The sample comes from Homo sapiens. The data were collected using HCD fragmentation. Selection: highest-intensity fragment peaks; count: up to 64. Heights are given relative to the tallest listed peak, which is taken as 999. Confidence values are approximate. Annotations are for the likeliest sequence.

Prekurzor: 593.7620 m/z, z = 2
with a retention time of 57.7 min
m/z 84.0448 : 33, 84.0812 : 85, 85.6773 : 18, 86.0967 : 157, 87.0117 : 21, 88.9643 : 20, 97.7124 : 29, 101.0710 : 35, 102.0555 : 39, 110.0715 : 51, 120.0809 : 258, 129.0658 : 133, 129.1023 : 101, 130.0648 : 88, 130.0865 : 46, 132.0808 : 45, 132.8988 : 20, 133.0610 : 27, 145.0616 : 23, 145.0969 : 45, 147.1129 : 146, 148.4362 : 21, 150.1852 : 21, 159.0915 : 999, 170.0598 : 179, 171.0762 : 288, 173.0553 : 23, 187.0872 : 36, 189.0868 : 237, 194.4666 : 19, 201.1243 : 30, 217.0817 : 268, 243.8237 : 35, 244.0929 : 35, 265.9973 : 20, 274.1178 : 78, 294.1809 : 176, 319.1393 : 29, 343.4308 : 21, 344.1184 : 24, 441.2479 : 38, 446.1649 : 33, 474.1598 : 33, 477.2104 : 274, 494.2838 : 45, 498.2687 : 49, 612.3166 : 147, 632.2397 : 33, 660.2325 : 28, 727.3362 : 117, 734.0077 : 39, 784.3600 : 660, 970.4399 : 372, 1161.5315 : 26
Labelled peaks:
- y1, 147.1129
- y2, 294.1809
- y3, 441.2479
- y4, 498.2687
- y5, 612.3166
- y6, 727.3362
- y7, 784.3600
- y8, 970.4399
- b2, 217.0817
- y1-18, 129.1023
- y1-17, 130.0865
- y8-17^2, 477.2104
- a2, 189.0868
- GD-28 internal, 145.0616
- GD internal, 173.0553
- NGF internal, 319.1393
- GDNG internal, 344.1184
- DWGD internal, 474.1598
- imm(K-17), 84.0812
- imm(F), 120.0809
- imm(W), 159.0915
Best candidate: TDWGDNGFFK (confident, 99%)
Monoisotopic mass: 1185.5091 Da
Precursor mass error: +0.3 ppm
Protein match: Cathepsin B (CTSB, P07858)
Location: 302-311
Species: Homo sapiens
Observed mass: 1185.509 Da
Residues whose order the peaks leave open: T1-D2